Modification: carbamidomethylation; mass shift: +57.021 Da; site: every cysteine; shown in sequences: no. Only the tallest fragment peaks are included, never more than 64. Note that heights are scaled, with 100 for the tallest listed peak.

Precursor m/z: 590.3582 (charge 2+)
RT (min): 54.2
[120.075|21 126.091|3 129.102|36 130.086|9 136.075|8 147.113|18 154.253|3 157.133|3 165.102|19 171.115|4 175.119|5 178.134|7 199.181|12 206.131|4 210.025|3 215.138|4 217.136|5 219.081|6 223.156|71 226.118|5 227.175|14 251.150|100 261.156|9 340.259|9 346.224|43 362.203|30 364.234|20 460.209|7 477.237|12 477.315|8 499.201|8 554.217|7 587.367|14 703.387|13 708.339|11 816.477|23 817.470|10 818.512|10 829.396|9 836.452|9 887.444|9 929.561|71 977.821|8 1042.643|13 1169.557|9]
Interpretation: HLLLLLDTNK (very strong, 99%)
Chemical formula: C54H94N14O15
Mass error: -0.4 ppm
Explained intensity: 73%
Taxon: Plasmodium falciparum
Identified fragments: 147.11: y1, 261.16: y2, 362.20: y3, 477.24: y4, 703.39: y6, 816.48: y7, 929.56: y8, 1042.64: y9, 251.15: b2, 364.23: b3, 477.32: b4, 818.51: b7, 129.10: y1-H2O, 130.09: y1-NH3, 460.21: y4-NH3, 346.22: b3-H2O, 223.16: a2, 199.18: LL-CO internal, 227.18: LL internal, 340.26: LLL internal

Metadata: The sample was prepared from Plasmodium falciparum 3D7. Saponin-lysed parasites; YnMyr-labelled proteins clicked to AzTB biotin, neutravidin-enriched, reduced, alkylated, on-bead trypsin digested, StageTip desalted; nanoLC C18 50 cm, Q Exactive DDA HCD, label-free quantification. Sample conditions: strain: 3D7; material: schizont-stage parasites (saponin-lysed infected erythrocytes); treatment: vehicle (DMSO); time: 11 hours labelling, 34 to 45 hours post-invasion; medium: RPMI 1640 with Albumax II; extract: YnMyr-labelled proteins, neutravidin enriched. Digestion protease: trypsin. MS used: Q Exactive.